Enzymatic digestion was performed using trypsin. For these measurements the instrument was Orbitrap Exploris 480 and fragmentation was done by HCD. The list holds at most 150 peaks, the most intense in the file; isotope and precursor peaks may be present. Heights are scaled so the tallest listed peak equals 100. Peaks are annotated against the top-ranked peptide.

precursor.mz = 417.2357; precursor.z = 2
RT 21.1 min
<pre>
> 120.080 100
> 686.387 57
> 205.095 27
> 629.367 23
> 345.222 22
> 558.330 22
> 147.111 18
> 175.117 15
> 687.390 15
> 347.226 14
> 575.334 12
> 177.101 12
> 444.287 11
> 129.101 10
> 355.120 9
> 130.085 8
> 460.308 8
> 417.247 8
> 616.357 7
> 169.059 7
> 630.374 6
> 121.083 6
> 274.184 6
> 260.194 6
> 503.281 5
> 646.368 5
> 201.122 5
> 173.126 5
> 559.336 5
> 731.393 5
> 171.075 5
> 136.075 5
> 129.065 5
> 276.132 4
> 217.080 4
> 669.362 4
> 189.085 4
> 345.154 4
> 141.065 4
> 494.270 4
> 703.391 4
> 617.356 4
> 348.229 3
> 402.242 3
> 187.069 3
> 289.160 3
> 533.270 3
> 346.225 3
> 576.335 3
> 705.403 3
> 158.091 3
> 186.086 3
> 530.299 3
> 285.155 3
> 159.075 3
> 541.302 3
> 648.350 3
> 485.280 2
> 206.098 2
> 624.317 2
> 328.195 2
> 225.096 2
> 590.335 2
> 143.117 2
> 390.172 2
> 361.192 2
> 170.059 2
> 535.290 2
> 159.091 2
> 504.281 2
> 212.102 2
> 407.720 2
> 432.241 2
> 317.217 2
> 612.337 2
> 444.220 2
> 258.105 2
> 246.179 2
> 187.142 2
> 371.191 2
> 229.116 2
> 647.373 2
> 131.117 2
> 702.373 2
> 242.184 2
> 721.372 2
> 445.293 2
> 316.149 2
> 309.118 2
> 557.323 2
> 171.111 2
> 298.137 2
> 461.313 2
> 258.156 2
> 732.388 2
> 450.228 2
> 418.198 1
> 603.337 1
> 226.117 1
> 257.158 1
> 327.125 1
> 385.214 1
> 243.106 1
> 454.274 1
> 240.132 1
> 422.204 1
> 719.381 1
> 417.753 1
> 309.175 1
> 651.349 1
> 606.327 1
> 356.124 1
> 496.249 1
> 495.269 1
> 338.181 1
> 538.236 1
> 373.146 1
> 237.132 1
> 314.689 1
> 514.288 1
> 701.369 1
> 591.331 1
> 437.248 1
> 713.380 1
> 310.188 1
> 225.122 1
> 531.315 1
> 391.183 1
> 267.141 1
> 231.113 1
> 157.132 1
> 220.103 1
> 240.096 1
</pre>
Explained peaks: 175.117 (y_1), 274.184 (y_2), 345.222 (y_3), 444.287 (y_4), 558.330 (y_5), 629.367 (y_6), 686.387 (y_7), 205.095 (b_2), 276.132 (b_3), 390.172 (b_4), 158.091 (y_1-NH3), 257.158 (y_2-NH3), 328.195 (y_3-NH3), 541.302 (y_5-NH3), 612.337 (y_6-NH3), 669.362 (y_7-NH3), 373.146 (b_4-NH3), 177.101 (a_2), 129.065 (int. GA), 143.117 (int. VA-CO), 171.111 (int. VA), 186.086 (int. AN), 243.106 (int. GAN), 285.155 (int. ANV), 120.080 (Imm-F), 121.083 (Imm-F M+1), 206.098 (b_2 M+1), 346.225 (y_3 M+1), 445.293 (y_4 M+1), 559.336 (y_5 M+1), 630.374 (y_6 M+1), 687.390 (y_7 M+1)
Proposed sequence: FGANVAVR (0.99)
Molecular formula: C37H60N12O10; Precursor error: +1.6 ppm; Explained intensity: 55%; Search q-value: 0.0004; Observed mass: 832.457 Da